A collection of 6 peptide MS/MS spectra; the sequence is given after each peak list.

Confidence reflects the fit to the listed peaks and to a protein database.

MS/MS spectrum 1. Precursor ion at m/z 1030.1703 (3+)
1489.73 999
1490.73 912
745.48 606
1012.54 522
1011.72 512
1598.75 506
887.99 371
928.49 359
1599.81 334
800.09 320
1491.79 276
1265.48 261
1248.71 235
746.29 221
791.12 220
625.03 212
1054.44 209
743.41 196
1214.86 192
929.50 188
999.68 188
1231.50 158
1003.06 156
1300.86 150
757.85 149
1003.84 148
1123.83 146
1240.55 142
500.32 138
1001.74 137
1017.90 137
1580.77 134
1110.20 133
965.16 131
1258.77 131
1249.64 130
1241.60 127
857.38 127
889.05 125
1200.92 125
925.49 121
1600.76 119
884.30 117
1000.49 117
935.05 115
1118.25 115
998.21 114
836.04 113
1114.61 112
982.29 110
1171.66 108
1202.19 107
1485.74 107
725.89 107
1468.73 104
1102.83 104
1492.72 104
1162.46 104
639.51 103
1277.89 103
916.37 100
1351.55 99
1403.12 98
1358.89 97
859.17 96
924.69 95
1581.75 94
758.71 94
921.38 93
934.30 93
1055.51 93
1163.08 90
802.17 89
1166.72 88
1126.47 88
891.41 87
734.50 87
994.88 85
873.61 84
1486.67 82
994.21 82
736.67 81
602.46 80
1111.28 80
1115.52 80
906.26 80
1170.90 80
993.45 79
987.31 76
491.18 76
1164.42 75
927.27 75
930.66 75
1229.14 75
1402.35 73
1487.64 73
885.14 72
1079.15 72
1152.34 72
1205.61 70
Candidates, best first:
1) EGVTTATSHGLWMNIPDYDAPTQMVKPK picked at isotope +1 (confidence 98%)
Matched intensity: 46%; Bond coverage: 14 of 27; Organism: Chlamydomonas reinhardtii
Peak annotations: 500.32: y9^2 | 602.46: y5 | 639.51: y11^2 | 734.50: b14-H2O^2 | 743.41: b14^2 | 745.48: y13^2 | 800.09: b15^2 | 802.17: y14^2 | 859.17: y15^2 | 906.26: b17^2 | 924.69: y16^2 | 928.49: y8 | 929.50: y8 13C | 987.31: b18^2 | 999.68: y9 | 1000.49: y9 13C | 1054.44: b11 | 1055.51: b11 13C | 1102.83: y19^2 | 1114.61: y10 | 1115.52: y10 13C | 1205.61: y21-H2O^2 | 1214.86: y21^2 | 1240.55: b12 | 1241.60: b12 13C | 1300.86: y23^2 | 1358.89: b25^2 | 1485.74: b14 | 1486.67: b14 13C | 1489.73: y13 | 1490.73: y13 13C | 1580.77: b15-H2O | 1581.75: b15-H2O 13C | 1598.75: b15 | 1599.81: b15 13C

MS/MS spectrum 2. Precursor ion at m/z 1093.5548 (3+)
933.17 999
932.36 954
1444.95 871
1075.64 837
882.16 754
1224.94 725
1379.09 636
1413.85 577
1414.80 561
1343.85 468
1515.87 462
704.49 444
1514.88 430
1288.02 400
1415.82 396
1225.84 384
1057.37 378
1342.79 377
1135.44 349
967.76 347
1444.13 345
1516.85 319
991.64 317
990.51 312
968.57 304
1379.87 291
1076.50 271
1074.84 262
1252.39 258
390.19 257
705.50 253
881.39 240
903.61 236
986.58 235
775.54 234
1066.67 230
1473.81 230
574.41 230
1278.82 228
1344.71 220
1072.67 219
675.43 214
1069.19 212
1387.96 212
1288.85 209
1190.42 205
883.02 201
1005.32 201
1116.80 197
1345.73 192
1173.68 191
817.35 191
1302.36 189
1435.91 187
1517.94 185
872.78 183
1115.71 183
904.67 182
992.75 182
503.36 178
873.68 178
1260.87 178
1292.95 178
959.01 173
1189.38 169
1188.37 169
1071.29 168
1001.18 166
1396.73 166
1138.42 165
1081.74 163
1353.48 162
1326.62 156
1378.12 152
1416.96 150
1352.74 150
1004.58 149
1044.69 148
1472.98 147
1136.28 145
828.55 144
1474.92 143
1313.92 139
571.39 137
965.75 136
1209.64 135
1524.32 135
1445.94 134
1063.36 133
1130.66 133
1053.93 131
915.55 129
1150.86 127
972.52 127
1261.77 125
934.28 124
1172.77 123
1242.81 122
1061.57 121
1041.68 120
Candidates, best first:
1) SLDPSSGLASSLGGLATPMGGAASTVSDLTAIGTGR picked at isotope +3 (confidence 90%)
Matched intensity: 24%; Bond coverage: 12 of 35; Organism: Chlamydomonas reinhardtii
Peak annotations: 390.19: y4 | 503.36: y5 | 574.41: y6 | 675.43: y7 | 828.55: b9 | 903.61: y9 | 915.55: b10 | 932.36: y20^2 | 967.76: y21^2 | 990.51: y10 | 1115.71: b12 | 1173.68: y12-NH3 | 1224.94: y27^2 | 1342.79: b15 | 1413.85: b16 | 1414.80: b16 13C | 1444.13: b32^2 | 1514.88: b17

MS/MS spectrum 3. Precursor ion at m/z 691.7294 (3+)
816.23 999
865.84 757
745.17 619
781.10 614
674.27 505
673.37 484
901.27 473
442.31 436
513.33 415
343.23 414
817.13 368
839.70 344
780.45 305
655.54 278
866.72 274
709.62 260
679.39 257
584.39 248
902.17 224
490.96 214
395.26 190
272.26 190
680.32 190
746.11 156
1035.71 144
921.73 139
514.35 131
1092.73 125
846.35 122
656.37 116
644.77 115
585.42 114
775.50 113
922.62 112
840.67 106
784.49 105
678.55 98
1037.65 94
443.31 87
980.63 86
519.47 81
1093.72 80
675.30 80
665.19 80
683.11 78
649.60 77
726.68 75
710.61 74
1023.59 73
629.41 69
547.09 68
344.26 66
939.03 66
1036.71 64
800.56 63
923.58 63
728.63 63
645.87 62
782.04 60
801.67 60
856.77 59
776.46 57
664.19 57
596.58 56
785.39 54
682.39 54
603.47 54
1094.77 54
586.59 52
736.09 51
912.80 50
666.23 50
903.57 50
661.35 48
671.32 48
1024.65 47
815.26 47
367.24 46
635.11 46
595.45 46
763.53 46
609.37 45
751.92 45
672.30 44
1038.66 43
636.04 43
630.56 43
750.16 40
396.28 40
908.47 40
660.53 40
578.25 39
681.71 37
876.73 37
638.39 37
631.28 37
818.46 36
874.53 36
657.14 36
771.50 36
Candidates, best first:
1) APILPPWFLGPVEAAAVAPR picked at isotope +1 (confidence 99%)
Matched intensity: 55%; Bond coverage: 11 of 19; Organism: Chlamydomonas reinhardtii
Peak annotations: 272.26: y2 | 343.23: y3 | 395.26: b4 | 396.28: b4 13C | 442.31: y4 | 443.31: y4 13C | 490.96: y10^2 | 513.33: y5 | 514.35: y5 13C | 519.47: y11^2 | 584.39: y6 | 585.42: y6 13C | 638.39: y7-NH3 | 644.77: b12^2 | 655.54: y7 | 656.37: y7 13C | 709.62: b13^2 | 745.17: b14^2 | 775.50: b7 | 776.46: b7 13C | 780.45: b15^2 | 784.49: y8 | 785.39: y8 13C | 816.23: b16^2 | 839.70: y16^2 | 865.84: b17^2 | 901.27: b18^2 | 980.63: y10 | 1035.71: b9 | 1036.71: b9 13C | 1037.65: y11 | 1038.66: y11 13C | 1092.73: b10 | 1093.72: b10 13C

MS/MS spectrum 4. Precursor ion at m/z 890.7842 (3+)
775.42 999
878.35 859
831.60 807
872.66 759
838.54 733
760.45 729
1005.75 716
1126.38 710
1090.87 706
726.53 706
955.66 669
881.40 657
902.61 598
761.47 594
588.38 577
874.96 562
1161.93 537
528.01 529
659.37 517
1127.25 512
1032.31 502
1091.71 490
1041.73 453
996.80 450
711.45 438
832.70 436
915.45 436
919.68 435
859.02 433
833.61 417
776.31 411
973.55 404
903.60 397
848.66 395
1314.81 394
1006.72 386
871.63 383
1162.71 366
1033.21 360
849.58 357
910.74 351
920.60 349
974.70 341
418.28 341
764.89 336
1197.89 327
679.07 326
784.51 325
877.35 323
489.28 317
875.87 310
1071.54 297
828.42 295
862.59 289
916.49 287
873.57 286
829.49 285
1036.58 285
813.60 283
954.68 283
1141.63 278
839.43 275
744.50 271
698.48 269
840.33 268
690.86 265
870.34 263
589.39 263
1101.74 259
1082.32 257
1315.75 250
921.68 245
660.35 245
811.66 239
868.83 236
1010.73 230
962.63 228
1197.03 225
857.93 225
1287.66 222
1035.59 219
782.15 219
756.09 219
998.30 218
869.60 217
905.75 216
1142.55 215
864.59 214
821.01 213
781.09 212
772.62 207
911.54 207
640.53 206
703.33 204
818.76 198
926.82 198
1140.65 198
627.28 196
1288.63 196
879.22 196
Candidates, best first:
1) GEDKGAAGAASPGAPSAATGAAAATAVAAATR picked at isotope +2 (confidence 99%)
Matched intensity: 31%; Bond coverage: 15 of 31; Organism: Chlamydomonas reinhardtii
Peak annotations: 418.28: y4 | 489.28: y5 | 588.38: y6 | 589.39: y6 13C | 659.37: y7 | 660.35: y7 13C | 698.48: b17^2 | 760.45: y8 | 764.89: y18^2 | 784.51: b19^2 | 828.42: b10 | 831.60: y9 | 832.70: y9 13C | 848.66: b21^2 | 877.35: y21^2 | 902.61: y10 | 903.60: y10 13C | 915.45: b11 | 916.49: b11 13C | 919.68: b23^2 | 973.55: y11 | 1005.75: b25^2 | 1101.74: y13 | 1126.38: b28^2 | 1140.65: b14 | 1161.93: b29^2 | 1197.03: b30^2

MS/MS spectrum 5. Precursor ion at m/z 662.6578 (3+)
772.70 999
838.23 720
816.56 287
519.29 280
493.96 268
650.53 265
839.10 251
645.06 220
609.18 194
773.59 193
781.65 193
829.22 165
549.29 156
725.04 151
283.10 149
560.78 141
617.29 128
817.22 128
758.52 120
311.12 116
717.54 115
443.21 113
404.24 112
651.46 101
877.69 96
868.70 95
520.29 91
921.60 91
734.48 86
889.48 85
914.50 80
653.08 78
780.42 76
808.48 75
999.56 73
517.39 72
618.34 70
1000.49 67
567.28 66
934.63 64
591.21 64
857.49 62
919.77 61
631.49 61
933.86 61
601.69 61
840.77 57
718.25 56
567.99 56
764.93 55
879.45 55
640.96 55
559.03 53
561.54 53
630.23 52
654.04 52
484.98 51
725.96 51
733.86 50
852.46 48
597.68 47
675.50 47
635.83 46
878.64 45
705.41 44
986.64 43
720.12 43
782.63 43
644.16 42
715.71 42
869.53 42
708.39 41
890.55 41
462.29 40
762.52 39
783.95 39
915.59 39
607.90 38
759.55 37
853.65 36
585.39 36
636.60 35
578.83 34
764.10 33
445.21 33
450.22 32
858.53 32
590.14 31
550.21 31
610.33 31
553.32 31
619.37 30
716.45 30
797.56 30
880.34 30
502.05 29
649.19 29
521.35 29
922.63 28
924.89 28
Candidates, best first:
1) FYLQYHFPPSSVGETGR picked at isotope +1 (confidence 99%)
Matched intensity: 38%; Bond coverage: 10 of 16
Peak annotations: 283.10: a2 | 311.12: b2 | 462.29: y4 | 493.96: y10^2 | 519.29: y5 | 520.29: y5 13C | 705.41: y7 | 717.54: y13^2 | 725.04: b12-H2O^2 | 772.70: y14-H2O^2 | 781.65: y14^2 | 838.23: y15^2 | 852.46: b6 | 877.69: b15^2 | 889.48: y9 | 890.55: y9 13C | 986.64: y10 | 999.56: b7

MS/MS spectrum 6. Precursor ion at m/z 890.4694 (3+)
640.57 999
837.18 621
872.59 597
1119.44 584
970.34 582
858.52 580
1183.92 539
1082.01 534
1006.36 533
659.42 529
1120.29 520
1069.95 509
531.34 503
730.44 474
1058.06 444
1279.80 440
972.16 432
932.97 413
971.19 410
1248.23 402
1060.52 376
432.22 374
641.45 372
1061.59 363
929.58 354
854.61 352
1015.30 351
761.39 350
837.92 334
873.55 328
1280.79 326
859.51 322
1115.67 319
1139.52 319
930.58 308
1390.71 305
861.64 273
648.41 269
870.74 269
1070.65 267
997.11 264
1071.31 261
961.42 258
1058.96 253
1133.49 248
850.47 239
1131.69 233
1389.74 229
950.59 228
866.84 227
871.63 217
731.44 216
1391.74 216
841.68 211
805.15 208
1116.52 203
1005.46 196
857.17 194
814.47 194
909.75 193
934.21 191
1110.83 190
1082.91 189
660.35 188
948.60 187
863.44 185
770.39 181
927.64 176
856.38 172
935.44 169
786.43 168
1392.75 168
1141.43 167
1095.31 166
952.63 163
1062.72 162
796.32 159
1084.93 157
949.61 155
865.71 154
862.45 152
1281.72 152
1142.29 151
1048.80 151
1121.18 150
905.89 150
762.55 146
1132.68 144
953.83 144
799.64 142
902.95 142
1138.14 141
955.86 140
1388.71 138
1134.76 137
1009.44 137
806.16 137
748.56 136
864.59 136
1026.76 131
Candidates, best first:
1) VPC(cam)KQDILATAGLAVAMAQAQVQER picked at isotope +1 (confidence 90%)
Matched intensity: 24%; Bond coverage: 8 of 24; Organism: Chlamydomonas reinhardtii
Peak annotations: 432.22: y3 | 531.34: y4 | 659.42: y5 | 660.35: y5 13C | 730.44: y6 | 731.44: y6 13C | 805.15: b16^2 | 858.52: y7 | 859.51: y7 13C | 861.64: b17-H2O^2 | 870.74: b17^2 | 929.58: y8 | 970.34: b19^2 | 1060.52: y9 | 1069.95: b21^2 | 1119.44: b22^2 | 1131.69: y10 | 1132.68: y10 13C

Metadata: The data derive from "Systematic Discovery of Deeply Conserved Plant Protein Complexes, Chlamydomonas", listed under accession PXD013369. Sample from Chlamydomonas reinhardtii. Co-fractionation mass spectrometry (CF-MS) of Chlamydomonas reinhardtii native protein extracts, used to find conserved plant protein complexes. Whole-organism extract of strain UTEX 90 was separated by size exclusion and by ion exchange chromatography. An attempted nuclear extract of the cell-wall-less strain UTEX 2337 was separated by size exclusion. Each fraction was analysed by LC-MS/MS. The peptides result from digestion with trypsin. Fragment tolerance: 0.5 m/z.